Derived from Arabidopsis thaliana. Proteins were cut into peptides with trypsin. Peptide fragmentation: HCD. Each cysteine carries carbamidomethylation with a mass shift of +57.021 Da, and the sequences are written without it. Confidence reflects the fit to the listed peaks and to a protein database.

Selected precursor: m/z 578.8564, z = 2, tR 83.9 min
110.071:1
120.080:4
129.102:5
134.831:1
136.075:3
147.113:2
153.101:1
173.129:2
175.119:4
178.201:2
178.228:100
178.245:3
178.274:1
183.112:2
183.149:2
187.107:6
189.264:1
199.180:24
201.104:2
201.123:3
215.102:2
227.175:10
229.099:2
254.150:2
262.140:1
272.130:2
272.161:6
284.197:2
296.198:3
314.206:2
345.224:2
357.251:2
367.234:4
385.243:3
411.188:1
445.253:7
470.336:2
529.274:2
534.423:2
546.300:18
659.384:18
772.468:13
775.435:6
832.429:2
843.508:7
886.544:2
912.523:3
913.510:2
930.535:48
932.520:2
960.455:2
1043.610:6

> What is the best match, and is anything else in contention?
{"ILSALLTGVNR": "99%"}

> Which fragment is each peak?
internal LS-CO (173.129), y1 (175.119), internal LS-H2O (183.112), a2 (199.180), internal LS (201.123), b2 (227.175), internal LSA-H2O (254.150), y2-NH3 (272.130), internal LSA (272.161), b3-H2O (296.198), b3 (314.206), a4 (357.251), b4-H2O (367.234), b4 (385.243), y4 (445.253), y5-NH3 (529.274), y5 (546.300), y6 (659.384), y7 (772.468), y8 (843.508), y9-H2O (912.523), y9-NH3 (913.510), y9 (930.535), y10 (1043.610)